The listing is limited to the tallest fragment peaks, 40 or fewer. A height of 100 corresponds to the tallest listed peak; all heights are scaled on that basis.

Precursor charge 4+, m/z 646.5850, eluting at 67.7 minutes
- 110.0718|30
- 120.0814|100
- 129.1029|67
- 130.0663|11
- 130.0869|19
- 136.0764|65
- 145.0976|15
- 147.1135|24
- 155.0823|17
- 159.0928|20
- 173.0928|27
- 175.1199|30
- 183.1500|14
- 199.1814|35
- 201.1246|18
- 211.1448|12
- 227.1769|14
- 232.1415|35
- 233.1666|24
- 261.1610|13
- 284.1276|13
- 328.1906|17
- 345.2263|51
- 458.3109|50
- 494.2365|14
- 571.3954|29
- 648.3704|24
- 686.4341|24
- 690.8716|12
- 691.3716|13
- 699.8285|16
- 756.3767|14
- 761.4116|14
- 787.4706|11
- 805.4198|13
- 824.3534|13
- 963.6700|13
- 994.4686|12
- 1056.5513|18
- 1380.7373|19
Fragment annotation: y(1) 175.1199; y(2) 232.1415; y(3) 345.2263; y(4) 458.3109; y(5) 571.3954; y(7) 787.4706; b(5) 494.2365; b(8) 824.3534; b(12) 2+ 699.8285; b(13) 2+ 756.3767; IVD internal 328.1906; immonium H 110.0718; immonium Y 136.0764; immonium W 159.0928
Match: AADHVNTDKPWYIVDATDLILGR - probable
Mods: none
Chemical formula: C116H179N31O36
Calculated mass: 2582.3129 Da
Precursor mass error: -0.8 ppm
Explained intensity: 40%
Cleavages seen: 10 of 22
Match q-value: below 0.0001
Observed mass: 2582.311 Da

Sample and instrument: Protease: trypsin. The peptide ions were fragmented by HCD.